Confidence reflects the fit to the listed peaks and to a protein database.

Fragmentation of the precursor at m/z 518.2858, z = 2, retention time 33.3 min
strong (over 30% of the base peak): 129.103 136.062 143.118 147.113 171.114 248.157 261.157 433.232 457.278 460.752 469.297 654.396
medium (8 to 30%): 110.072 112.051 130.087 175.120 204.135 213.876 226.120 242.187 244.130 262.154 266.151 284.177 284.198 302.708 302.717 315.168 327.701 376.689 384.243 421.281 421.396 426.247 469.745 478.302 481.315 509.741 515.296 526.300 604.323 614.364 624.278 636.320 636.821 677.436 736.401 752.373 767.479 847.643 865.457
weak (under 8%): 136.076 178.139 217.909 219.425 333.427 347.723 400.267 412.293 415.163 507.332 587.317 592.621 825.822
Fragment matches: 129.10 is y1-H2O, 469.30 is precursor-H3PO4 2+, 143.12 is a2, 457.28 is y4, 261.16 is y2, 147.11 is y1, 171.11 is b2, 433.23 is y7 2+, 654.40 is y6-H3PO4, 865.46 is y7, 752.37 is y6, 526.30 is y5-H3PO4, 242.19 is internal-LK, 767.48 is y7-H3PO4, 624.28 is y5, 130.09 is y1-NH3, 384.24 is y7-H3PO4 2+, 481.32 is b5-H3PO4, 284.20 is b3, 677.44 is b7-H3PO4, 327.70 is y6-H3PO4 2+, 376.69 is y6 2+, 244.13 is y2-NH3, 412.29 is b4
Call: GLLKS(ph)PVNK - 0.99
Mods: phosphorylation on S5; Elemental formula: C43H79N12O15P; Mass error: +4.3 ppm; Share of listed intensity explained: 56%; Backbone bonds with an ion: 6 of 8; Taxon: Homo sapiens; Neutral mass: 1034.557 Da

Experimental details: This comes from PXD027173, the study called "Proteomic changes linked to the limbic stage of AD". Species sampled: Homo sapiens. Recorded for this sample: material: brain tissue, perirhinal cortex; clinical group: Alzheimer's disease (Braak stage III-IV); extract: Fe(III)-IMAC phosphopeptide enrichment. The peptides come from proteins digested with trypsin. Peptides were fragmented with HCD and the spectra were recorded on Q Exactive HF.